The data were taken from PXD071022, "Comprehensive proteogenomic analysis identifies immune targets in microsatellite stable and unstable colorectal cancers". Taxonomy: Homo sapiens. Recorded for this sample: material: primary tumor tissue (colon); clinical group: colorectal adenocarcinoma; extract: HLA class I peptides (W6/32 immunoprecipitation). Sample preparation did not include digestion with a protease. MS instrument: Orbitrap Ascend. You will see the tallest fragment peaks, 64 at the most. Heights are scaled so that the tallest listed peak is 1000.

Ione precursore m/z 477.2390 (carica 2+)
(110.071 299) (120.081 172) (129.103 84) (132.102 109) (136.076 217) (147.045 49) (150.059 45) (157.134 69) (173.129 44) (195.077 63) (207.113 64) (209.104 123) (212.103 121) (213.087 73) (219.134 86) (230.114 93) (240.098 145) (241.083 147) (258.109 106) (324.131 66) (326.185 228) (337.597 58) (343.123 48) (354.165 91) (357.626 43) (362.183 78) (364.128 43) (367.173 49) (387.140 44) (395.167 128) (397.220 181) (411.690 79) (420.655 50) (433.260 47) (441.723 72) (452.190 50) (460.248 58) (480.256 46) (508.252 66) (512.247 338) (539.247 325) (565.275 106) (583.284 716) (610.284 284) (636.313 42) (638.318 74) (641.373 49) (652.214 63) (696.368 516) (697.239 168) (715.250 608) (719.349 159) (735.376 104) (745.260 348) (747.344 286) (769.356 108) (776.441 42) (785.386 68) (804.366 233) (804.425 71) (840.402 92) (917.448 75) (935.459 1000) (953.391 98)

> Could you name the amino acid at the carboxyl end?
Leucine or isoleucine, i.e. L/I.

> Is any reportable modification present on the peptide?
None to report.

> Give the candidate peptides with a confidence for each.
1. QEIADAHGL (firm, 99%)

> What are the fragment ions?
110.071: imm(H)
132.102: y1
209.104: int. AH
230.114: a2
240.098: b2-18
241.083: b2-17
258.109: b2
324.131: int. DAH
326.185: y3
354.165: b3-17
395.167: int. ADAH
397.220: y4
411.690: b8(2+)
512.247: y5
539.247: b5-18
565.275: y6-18
583.284: y6
610.284: b6-18
696.368: y7
747.344: b7-18
804.366: b8-18